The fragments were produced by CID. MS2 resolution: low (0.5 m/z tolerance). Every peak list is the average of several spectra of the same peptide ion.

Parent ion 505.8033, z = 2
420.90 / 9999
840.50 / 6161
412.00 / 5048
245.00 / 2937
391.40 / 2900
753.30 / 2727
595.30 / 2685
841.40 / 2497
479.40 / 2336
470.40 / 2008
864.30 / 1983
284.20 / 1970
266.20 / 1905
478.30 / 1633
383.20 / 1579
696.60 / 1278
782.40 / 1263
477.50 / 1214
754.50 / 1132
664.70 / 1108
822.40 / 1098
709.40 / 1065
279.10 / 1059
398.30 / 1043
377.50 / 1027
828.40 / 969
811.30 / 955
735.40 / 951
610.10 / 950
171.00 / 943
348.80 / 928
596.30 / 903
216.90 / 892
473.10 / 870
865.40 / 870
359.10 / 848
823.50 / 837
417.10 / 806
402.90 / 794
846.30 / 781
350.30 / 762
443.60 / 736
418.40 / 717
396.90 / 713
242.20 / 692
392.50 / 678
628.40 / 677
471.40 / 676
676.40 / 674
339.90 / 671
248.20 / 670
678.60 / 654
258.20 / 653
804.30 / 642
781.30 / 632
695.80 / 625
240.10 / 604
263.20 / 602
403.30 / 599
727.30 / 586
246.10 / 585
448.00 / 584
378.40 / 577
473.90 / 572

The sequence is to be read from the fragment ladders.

The precursor at m/z 505.8033, charge 2+, has a neutral mass of 1009.592 Da.

y ions, from the C-terminus, starting at water plus a proton (19.018):
y2 284.20: +265.18 = possibly H + K/Q
y3 383.20: +99.00 = V
y5 595.30: +212.10 = possibly D + P, or L/I + V
y6 696.60: +101.30 = T
y7 753.30: +56.70 = G
y8 840.50: +87.20 = S
Between the last y ion and the whole peptide (MH+): 170.10 = possibly A + V, or G + L/I

The b ions, taken from the N-terminus, build up from a proton (1.007):
b2 171.00: +169.99 = possibly A + V, or G + L/I
b3 258.20: +87.20 = S
b? 628.40: +370.20 = a gap, left open
b? 727.30: +98.90 = V
b? 864.30: +137.00 = H
Interval from the last b ion to the full peptide (MH+ less H2O): 128.29 = K/Q

Partial sequence: <gap 169.99>SGT<gap 212.10>VH(K/Q).

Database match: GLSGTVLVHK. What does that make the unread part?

169.99 = GL (calculated 170.106)
212.10 = VL (calculated 212.152)
The whole peptide comes to 1009.592 Da, against 1009.592 measured.

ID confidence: very strong
Ions assigned: 284.20 y2; 383.20 y3; 595.30 y5; 696.60 y6; 348.80 y6^2; 753.30 y7; 840.50 y8; 420.90 y8^2; 477.50 y9^2; 171.00 b2; 258.20 b3; 628.40 b7; 727.30 b8; 864.30 b9; 266.20 y2-18; 478.30 y4-18; 735.40 y7-18; 822.40 y8-18; 412.00 y8-18^2; 240.10 b3-18; 398.30 b5-18; 709.40 b8-18; 846.30 b9-18; 596.30 y5+i; 841.40 y8+i; 865.40 b9+i